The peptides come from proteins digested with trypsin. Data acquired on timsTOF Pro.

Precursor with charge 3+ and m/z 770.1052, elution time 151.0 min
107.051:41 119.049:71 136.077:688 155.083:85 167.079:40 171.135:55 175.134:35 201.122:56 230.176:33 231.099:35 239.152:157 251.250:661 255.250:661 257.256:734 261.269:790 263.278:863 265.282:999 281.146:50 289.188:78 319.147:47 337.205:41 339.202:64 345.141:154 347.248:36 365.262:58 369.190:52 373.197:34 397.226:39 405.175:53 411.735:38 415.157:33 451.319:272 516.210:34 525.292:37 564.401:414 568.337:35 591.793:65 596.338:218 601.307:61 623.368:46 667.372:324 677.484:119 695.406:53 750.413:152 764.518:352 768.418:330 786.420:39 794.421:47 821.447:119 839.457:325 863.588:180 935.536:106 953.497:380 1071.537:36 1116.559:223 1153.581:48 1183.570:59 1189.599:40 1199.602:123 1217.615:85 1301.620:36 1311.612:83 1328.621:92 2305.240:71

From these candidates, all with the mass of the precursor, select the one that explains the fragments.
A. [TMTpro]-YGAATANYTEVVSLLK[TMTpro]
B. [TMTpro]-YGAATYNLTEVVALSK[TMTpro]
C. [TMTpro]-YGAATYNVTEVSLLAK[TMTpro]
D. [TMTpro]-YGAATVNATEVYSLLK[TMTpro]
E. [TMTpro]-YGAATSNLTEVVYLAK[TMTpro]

The answer is [TMTpro]-YGAATANYTEVVSLLK[TMTpro], option A.

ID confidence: almost certain
Peaks accounted for: immonium Y 136.077, y1 451.319, b2 525.292, y2 564.401, a3 568.337, b3 596.338, b4 667.372, y3 677.484, b5-18 750.413, y4 764.518, b5 768.418, b6-18 821.447, b6 839.457, y5 863.588, b7 953.497, b8 1116.559, b9-18 1199.602, b9 1217.615